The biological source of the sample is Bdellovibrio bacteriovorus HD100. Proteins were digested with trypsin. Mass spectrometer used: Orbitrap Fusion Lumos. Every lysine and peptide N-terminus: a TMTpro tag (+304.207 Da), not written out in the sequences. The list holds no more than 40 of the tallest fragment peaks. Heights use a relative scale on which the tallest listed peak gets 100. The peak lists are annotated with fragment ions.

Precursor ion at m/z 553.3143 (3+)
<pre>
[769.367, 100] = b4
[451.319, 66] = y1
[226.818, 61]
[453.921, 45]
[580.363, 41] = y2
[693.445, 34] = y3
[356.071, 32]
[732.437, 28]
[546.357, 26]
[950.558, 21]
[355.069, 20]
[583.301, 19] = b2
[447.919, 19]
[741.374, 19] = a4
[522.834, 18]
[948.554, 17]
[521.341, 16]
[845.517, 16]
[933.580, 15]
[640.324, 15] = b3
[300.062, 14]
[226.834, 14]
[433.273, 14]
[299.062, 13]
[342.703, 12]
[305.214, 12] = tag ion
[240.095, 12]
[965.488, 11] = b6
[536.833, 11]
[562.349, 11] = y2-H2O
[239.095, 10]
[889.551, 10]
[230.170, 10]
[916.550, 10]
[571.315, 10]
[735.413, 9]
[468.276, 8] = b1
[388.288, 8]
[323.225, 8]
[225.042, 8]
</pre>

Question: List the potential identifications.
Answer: YDGEPVLEK - almost certain

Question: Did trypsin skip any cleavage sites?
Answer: It has none.

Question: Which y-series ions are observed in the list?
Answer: y1, y2 and y3.

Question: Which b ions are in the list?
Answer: b1, b2, b3, b4 and b6.